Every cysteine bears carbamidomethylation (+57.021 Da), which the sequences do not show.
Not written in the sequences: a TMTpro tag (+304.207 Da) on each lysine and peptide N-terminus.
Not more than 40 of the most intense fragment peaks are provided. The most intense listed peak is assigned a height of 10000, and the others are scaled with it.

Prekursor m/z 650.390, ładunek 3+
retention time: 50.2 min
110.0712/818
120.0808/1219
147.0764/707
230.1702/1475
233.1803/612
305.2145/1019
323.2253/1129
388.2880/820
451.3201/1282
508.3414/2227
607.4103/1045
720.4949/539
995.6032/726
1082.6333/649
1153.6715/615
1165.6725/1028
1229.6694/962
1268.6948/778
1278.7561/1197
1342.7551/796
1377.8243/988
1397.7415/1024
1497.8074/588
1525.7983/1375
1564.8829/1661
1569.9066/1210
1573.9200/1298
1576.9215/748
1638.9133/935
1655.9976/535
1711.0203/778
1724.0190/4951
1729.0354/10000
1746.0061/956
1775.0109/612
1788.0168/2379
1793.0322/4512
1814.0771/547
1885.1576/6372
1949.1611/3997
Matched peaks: 451.3201 -> y1 +K | 508.3414 -> y2 +G | 607.4103 -> y3 +V | 720.4949 -> y4 +L | 995.6032 -> b3 +KEE | 1082.6333 -> b4 +S | 1229.6694 -> b5 +M[Oxidation] | 1342.7551 -> b6 +L | 1165.6725 -> b5-CH4SO | 1278.7561 -> b6-CH4SO | 1377.8243 -> b7-CH4SO | 1949.1611 -> p | 305.2145 -> tag ion
Putative peptide: KEESM[Oxidation]LVGK
Confidence: 0.90
Molecular formula: C67[13C]21H152N14[15N]6O25S
Theoretical neutral mass: 1948.1485 Da
Matched intensity: 25%
Backbone bonds with an ion: 6 of 8
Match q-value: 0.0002
Protein's organism: Rattus norvegicus
Order not fixed by the main ion series: K1-E3

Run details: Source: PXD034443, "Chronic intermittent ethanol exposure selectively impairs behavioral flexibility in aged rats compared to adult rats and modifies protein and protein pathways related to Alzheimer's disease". Material from Rattus norvegicus was analysed. The sample: material: hippocampus; time: young adult (8 weeks old at start); tmt mix: ethanol gavage and water gavage rats; fraction: 7. Protease used: trypsin. What were the spectra measured on? Q Exactive HF.